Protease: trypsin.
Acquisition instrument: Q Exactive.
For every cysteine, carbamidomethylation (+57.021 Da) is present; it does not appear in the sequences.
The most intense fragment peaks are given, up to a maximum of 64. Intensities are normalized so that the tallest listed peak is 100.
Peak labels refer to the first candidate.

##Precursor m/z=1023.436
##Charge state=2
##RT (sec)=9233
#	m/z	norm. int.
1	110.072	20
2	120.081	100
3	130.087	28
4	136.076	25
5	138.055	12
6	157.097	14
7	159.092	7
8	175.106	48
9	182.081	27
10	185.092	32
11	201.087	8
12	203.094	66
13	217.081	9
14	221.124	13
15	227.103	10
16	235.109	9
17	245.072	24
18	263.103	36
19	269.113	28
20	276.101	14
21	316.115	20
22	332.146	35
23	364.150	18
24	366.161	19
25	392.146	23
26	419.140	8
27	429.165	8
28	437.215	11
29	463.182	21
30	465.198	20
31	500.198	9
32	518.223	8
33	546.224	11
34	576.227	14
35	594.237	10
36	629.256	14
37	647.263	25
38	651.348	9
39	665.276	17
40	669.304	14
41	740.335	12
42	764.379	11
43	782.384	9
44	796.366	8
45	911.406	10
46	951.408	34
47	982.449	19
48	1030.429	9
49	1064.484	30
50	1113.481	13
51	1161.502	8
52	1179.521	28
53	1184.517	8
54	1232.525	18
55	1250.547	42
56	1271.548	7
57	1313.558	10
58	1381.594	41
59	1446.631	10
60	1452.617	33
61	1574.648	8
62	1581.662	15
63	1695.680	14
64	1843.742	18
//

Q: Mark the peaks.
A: 182.081 (y1 +Y) | 269.113 (y2 +S) | 951.408 (y8) | 1064.484 (y9 +L) | 1179.521 (y10 +D) | 1250.547 (y11 +A) | 1381.594 (y12 +M) | 1452.617 (y13 +A) | 1581.662 (y14 +E) | 1843.742 (y16 +FD) | 465.198 (b4) | 594.237 (b5 +E) | 665.276 (b6 +A) | 1232.525 (b11) | 1446.631 (b13 +TL) | 1161.502 (y10-H2O) | 185.092 (b2-H2O) | 576.227 (b5-H2O) | 647.263 (b6-H2O) | 175.106 (a2) | 201.087 (int. EA) | 217.081 (int. SE) | 235.109 (int. FD-CO) | 263.103 (int. FD) | 316.115 (int. DEA) | 364.150 (int. TFD) | 392.146 (int. FDE) | 419.140 (int. SEDS) | 437.215 (int. ADLH) | 463.182 (int. FDEA) | 110.072 (imm. H) | 120.081 (imm. F) | 136.076 (imm. Y)

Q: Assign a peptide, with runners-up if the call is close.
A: TTFDEAMADLHTLSEDSY (near certain)

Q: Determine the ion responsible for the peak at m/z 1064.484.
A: m/z 1064.484 is assigned as y9, that is, the last 9 residues (LHTLSEDSY), charge 1+.